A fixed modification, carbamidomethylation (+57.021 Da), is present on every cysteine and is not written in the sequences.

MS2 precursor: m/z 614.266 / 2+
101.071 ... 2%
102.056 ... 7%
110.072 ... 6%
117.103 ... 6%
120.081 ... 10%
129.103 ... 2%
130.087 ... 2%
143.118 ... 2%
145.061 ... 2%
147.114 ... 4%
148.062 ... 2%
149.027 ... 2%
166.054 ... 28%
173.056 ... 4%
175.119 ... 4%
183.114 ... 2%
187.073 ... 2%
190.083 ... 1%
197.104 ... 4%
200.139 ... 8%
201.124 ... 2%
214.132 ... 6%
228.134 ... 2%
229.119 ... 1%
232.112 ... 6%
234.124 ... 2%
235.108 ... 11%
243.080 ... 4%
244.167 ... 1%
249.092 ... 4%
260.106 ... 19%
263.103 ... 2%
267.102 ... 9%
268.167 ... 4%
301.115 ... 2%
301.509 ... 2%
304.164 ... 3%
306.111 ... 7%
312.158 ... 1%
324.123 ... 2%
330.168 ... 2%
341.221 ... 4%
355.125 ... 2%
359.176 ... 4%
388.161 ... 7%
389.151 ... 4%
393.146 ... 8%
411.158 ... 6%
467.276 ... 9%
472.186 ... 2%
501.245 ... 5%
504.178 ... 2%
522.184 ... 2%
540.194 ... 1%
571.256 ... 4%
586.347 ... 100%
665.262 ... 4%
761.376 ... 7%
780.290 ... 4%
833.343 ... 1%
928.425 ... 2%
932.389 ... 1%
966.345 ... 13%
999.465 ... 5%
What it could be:
1) VCVETVESGTM(ox) (confidence 0.99)
Chemical formula: C48H82N12O21S2 | Monoisotopic mass: 1226.5159 Da | Matched intensity: 30% | Cleavages seen: 7 of 10 | Observed mass: 1226.517 Da | Termini: one end was not made by the enzyme | Order not shown by the fragments: V1-C2, E4-V6
Peak identities:
ion	m/z
Imm-E	102.06
y1	166.05
a2	232.11
y2-H2O	249.09
b2	260.11
y2	267.10
y3-H2O	306.11
internal VET-H2O	312.16
y3	324.12
internal VET	330.17
b3	359.18
internal CVE	389.15
y4-H2O	393.15
y4	411.16
y5-H2O	522.18
y5	540.19
b5-H2O	571.26

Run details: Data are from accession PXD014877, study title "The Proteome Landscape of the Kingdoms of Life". Experimental condition: organism: Gallus gallus; fraction: high-pH fraction 7. Cleaved with trypsin. Spectra were acquired by HCD fragmentation; the instrument was Q Exactive.